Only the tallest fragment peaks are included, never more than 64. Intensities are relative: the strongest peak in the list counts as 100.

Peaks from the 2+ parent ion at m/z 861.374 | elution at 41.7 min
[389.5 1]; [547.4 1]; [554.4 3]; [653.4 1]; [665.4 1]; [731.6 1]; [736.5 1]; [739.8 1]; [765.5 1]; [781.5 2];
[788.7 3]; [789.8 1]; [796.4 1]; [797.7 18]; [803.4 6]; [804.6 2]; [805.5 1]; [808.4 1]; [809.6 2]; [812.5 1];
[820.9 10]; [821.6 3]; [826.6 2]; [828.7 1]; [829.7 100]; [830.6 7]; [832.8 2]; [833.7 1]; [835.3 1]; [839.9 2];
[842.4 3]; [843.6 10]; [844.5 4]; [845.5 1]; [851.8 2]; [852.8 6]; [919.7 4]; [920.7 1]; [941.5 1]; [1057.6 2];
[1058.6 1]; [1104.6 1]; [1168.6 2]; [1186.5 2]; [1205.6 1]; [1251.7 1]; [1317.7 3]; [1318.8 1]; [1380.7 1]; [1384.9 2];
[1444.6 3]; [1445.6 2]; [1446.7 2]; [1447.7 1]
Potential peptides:
1. KM(+15.99)EMEM(+15.99)EQVFEMK | 75%
2. KMEM(+15.99)EM(+15.99)EQVFEMK | 15%
These differ only in where the modification sits.
From protein: Septin-7 (Septin7, O55131)
Assignments, assuming the first:
- 554.4: y4
- 1317.7: y10
- 797.7: y12^2+
- 1444.6: b11
- 1318.8: y10 isotope
- 1445.6: b11 isotope

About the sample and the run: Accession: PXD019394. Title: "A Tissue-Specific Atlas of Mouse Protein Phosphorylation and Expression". Organism of origin: Mus musculus. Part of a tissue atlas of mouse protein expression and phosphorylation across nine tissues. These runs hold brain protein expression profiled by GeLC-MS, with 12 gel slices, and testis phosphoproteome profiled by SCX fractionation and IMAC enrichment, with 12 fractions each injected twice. Digestion was done with trypsin. Fragment spectra were generated by CID and measured on LTQ Orbitrap. Low-resolution MS/MS; allow 0.5 m/z on fragment masses.